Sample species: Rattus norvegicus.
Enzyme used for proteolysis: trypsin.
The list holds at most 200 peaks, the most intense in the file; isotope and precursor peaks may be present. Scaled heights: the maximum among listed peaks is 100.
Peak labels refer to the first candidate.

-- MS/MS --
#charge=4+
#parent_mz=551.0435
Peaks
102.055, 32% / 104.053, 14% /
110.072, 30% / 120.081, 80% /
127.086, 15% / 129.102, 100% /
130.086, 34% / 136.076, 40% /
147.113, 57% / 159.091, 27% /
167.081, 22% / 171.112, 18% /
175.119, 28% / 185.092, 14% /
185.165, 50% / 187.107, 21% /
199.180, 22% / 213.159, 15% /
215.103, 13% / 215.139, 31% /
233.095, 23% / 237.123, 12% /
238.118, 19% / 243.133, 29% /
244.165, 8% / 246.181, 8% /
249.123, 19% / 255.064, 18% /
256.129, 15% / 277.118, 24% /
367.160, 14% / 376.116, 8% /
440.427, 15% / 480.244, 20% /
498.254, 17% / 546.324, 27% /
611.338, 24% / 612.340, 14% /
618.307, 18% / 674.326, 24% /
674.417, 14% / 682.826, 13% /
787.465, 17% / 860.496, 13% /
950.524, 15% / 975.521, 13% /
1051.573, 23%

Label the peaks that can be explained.
  147.113 y1 +K
  246.181 y2 +V
  546.324 y5 +GDK
  674.417 y6 +K
  860.496 y7 +W
  975.521 y8 +D
  618.307 y10²⁺ +ME
  682.826 y11²⁺ +E
  171.112 b2 +IG
  498.254 b5 +PTE
  611.338 b6 +L
  129.102 y1-H2O
  130.086 y1-NH3
  480.244 b5-H2O
  238.118 internal-GPT-H2O
  256.129 internal-GPT
  376.116 internal-MED
  102.055 imm E
  104.053 imm M
  159.091 imm W
  612.340 b6 isotope

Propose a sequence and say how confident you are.
IGPTELLIEMEDWKGDKVK
Match confidence: near certain